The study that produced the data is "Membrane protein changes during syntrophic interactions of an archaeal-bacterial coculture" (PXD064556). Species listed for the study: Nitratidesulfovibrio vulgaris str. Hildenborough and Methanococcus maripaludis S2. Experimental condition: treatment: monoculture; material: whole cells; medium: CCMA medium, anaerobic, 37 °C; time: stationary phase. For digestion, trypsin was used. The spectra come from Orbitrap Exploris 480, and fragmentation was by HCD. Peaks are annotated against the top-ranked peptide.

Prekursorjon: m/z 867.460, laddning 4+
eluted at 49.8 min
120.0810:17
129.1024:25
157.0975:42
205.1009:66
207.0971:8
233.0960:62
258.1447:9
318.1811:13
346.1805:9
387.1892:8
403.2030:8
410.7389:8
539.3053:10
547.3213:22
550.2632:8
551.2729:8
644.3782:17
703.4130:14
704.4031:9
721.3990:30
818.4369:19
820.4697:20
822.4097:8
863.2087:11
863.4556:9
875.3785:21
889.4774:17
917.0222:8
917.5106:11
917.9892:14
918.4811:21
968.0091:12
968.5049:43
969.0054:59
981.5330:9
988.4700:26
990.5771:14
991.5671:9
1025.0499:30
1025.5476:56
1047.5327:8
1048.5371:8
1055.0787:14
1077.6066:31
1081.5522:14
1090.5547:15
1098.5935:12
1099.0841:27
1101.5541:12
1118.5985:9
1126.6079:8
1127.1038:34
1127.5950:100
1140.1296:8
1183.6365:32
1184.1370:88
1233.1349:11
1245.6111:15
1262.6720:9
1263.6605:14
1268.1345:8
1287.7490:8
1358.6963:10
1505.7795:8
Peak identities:
120.08,immonium F
129.10,y1-H2O
258.14,b2
318.18,internal GIF
387.19,b3
410.74,y7^2
539.31,y10^2
551.27,b9^2
644.38,y12^2
721.40,y6
820.47,y7
863.21,parent-NH3^4
863.46,parent-NH3^4 iso1
875.38,b7
917.02,y18^2
981.53,y19^2
988.47,b8
990.58,y9
1055.08,y20^2
1077.61,y10
1081.55,b20-H2O^2
1090.55,b20^2
1101.55,b9
1140.13,y22^2
1183.64,y23^2
1184.14,y23^2 iso1
1245.61,b11
1287.75,y12
1358.70,b12
1505.78,b13
Ranked matches:
- KEEDMLEILSGIFEGKTTGTPISGLVFNKGQK (fairly confident, 90%)
Modified residues: none; Monoisotopic mass: 3465.8065 Da; Share of listed intensity explained: 39%; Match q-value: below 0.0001; Source protein: Chorismate synthase (aroC, Q6LXL7); Position in protein: 58-89